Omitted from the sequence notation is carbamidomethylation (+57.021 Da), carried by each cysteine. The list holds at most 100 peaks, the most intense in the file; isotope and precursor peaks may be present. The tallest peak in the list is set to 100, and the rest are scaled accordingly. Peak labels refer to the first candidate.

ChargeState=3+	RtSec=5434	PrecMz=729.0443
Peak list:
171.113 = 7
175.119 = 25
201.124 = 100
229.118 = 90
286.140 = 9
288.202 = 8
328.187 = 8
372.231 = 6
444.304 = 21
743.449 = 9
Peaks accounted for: 175.119 y1+ +R, 288.202 y2+ +L, 444.304 y3+ +R, 743.449 y6+ +LAD, 372.231 y6++, 229.118 b2+ +VE, 328.187 b3+ +V, 201.124 a2+, 171.113 internal VA, 286.140 internal VAD
Proposed sequence: VEVADLGQEESVADLADRLR
Confidence: 90%
Runners-up: -
Modified residues: none | Molecular formula: C91H153N27O35 | Monoisotopic mass: 2184.1022 Da | Precursor error: +4.0 ppm | Bond coverage: 6 of 19 | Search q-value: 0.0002 | Observed mass: 2184.111 Da | Residues whose order the peaks leave open: V1-E2, A4-D14, L15-D17

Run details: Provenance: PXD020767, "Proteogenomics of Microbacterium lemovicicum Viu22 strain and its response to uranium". In terms of species, the sample is from Microbacterium sp. LEw-1055. Experimental condition: strain: Viu22. Protein cleavage by trypsin. Spectrometer: Q Exactive HF.